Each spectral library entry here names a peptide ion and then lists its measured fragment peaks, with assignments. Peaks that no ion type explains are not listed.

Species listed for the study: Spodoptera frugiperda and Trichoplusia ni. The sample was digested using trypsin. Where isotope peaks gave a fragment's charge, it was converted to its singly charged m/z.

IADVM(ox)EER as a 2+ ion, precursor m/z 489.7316
m=865.375;h=100 "y(7)"
m=801.376;h=78 "y(7)-CH4SO"
m=794.336;h=95 "y(6)"
m=730.338;h=88 "y(6)-CH4SO"
m=679.302;h=28 "y(5)"
m=615.307;h=25 "y(5)-CH4SO"
m=580.240;h=25 "y(4)"
m=516.241;h=10 "y(4)-CH4SO"
m=433.203;h=6 "y(3)"
m=415.195;h=3 "y(3)-H2O"
m=340.158;h=6 "y(5)²⁺"
m=304.163;h=12 "y(2)"
m=300.155;h=20 "b(3)"
m=185.129;h=28 "b(2)"
m=175.119;h=6 "y(1)"
m=157.134;h=49 "a(2)"
ID confidence: 0.99

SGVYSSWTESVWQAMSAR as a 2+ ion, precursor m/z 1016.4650
m=1625.743;h=55 "y(14)"
m=1538.719;h=40 "y(13)"
m=1451.681;h=19 "y(12)"
m=1265.605;h=100 "y(11)"
m=1164.543;h=53 "y(10)"
m=1035.501;h=51 "y(9)"
m=948.469;h=16 "y(8)"
m=849.408;h=73 "y(7)"
m=663.331;h=16 "y(6)"
m=535.269;h=13 "y(5)"
m=244.129;h=31 "b(3)"
m=175.119;h=10 "y(1)"
m=136.076;h=14 "imm. Y"
ID confidence: 0.99

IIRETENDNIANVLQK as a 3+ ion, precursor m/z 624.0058
m=1085.517;h=75 "b(9)"
m=1068.487;h=16 "b(9)-NH3"
m=971.481;h=61 "b(8)"
m=953.473;h=6 "b(8)-H2O"
m=856.452;h=12 "b(7)"
m=785.492;h=9 "y(7)"
m=742.409;h=19 "b(6)"
m=692.343;h=5 "b(12)²⁺"
m=672.407;h=100 "y(6)"
m=601.365;h=24 "y(5)"
m=486.746;h=6 "b(8)²⁺+i"
m=486.245;h=5 "b(8)²⁺"
m=428.731;h=5 "b(7)²⁺"
m=388.255;h=19 "y(3)"
m=285.157;h=9 "int ANV"
m=258.145;h=8 "y(2)-NH3"
m=199.180;h=9 "a(2)"
m=147.113;h=6 "y(1)"
m=130.086;h=6 "y(1)-NH3"
m=129.102;h=6 "y(1)-H2O"
ID confidence: 0.99